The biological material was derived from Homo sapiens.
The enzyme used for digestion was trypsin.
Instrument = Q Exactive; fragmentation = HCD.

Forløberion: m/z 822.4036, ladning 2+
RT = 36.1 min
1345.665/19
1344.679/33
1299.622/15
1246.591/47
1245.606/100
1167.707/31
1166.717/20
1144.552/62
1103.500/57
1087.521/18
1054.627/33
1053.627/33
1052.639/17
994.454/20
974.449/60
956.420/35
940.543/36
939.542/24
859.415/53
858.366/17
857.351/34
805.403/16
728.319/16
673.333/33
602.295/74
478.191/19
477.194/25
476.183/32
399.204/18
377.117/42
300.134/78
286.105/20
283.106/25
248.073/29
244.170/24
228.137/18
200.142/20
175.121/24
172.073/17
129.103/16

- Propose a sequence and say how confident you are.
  {"NGQVTGIDWAPESNR": 0.99}

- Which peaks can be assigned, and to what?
  1245.606 y11
300.134 b3
602.295 y5
1144.552 y10
974.449 y8
859.415 y7
956.420 y8-H2O
673.333 y6
1344.679 y12
283.106 b3-NH3
175.121 y1
200.142 int(QV-CO)
228.137 int(QV)
1087.521 y9
399.204 b4
172.073 b2

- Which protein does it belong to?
  Actin-related protein 2/3 complex subunit 1B (ARPC1B, O15143), residues 52 to 66.

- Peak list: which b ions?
  b2, b3 and b4.

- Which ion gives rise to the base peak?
  The ion observed at m/z 1245.606 is y11. It represents the last 11 residues (TGIDWAPESNR), charge 1+.